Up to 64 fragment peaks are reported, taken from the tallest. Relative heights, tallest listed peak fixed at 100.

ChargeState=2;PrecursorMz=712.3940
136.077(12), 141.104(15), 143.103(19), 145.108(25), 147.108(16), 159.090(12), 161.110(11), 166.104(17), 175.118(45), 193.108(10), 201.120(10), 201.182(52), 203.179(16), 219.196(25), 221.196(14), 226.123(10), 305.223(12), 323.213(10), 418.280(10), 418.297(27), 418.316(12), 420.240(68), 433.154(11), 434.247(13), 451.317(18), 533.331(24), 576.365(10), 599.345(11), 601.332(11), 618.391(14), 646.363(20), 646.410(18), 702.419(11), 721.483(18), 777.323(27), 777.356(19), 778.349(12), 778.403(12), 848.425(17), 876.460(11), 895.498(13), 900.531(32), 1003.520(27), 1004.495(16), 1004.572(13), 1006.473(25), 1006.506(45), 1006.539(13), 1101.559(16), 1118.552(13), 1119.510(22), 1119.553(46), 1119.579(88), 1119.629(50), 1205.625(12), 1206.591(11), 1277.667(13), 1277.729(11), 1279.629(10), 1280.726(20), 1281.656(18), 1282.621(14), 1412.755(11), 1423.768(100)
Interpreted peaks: y1 +R = 175.118, y5 = 646.363, y7 +SD = 848.425, y9 +SA = 1006.506, b1 +[iTRAQ8plex]-L = 418.297, b3 +SA = 576.365
Top hit: [iTRAQ8plex]-LSASDMLQVR (90%)
Modified residues: an iTRAQ 8-plex tag on the N-terminus; Molecular formula: C53[13C]7H106N17[15N]O19S; Explained intensity: 12%; Taxon: Felis catus; Precursor neutral mass: 1422.773 Da; Residues the ladder does not order: S2-A3, S4-D5, M6-V9

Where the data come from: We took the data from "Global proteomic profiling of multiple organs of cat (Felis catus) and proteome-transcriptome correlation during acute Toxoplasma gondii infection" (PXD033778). The specimen is from Felis catus. The sample was digested using trypsin. For these measurements the instrument was TripleTOF 5600.